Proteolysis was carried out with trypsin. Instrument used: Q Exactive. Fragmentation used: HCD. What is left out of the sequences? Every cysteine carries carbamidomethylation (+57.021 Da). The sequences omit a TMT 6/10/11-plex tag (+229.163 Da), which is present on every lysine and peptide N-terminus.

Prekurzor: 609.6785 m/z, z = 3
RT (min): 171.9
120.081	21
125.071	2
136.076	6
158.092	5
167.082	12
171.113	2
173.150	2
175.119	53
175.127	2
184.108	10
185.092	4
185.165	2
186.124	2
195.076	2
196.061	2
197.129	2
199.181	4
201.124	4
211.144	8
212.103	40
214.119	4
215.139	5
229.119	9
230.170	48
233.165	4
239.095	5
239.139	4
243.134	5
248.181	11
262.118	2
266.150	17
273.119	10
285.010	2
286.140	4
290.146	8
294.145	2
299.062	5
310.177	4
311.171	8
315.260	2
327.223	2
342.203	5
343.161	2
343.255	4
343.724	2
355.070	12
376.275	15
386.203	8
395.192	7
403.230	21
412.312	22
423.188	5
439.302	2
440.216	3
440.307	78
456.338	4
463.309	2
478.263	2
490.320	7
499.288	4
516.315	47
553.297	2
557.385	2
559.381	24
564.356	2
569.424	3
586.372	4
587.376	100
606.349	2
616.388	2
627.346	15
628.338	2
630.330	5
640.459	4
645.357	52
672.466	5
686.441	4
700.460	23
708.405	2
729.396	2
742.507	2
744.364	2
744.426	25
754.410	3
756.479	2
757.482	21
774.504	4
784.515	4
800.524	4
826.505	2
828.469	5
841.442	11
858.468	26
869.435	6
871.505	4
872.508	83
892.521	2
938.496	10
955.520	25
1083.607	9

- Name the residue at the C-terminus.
  R, arginine.

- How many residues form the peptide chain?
  14 amino acid residues.

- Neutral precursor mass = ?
  Computed: 1826.014 Da. Method: (m/z − 1.00728) × 3.

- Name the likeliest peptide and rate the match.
    PLFLGDPNVELLDR: confident, 99%

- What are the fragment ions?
  175.119 y1, 290.146 y2, 403.230 y3, 516.315 y4, 645.357 y5, 744.426 y6, 858.468 y7, 955.520 y8, 478.263 y8++, 327.223 b1, 440.307 b2, 587.376 b3, 700.460 b4, 757.482 b5, 872.508 b6, 1083.607 b8, 158.092 y1-NH3, 273.119 y2-NH3, 386.203 y3-NH3, 499.288 y4-NH3, 627.346 y5-H2O, 841.442 y7-NH3, 938.496 y8-NH3, 412.312 a2, 559.381 a3, 672.466 a4, 171.113 LG internal, 184.108 PN-CO internal, 186.124 NV-CO internal, 201.124 VE-CO internal, 212.103 PN internal, 214.119 NV internal, 215.139 EL-CO internal, 229.119 VE internal, 243.134 EL internal, 286.140 LGD internal, 311.171 PNV internal, 342.203 VEL internal, 343.161 NVE internal, 440.216 PNVE internal, 553.297 PNVEL internal, 120.081 imm F, 230.170 cleaved tag

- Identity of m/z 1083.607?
  Ion: b8. m/z: 1083.607. Corresponds to the first 8 residues (PLFLGDPN), charge 1+.

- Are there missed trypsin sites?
  Zero missed sites.

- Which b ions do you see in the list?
  b1, b2, b3, b4, b5, b6 and b8.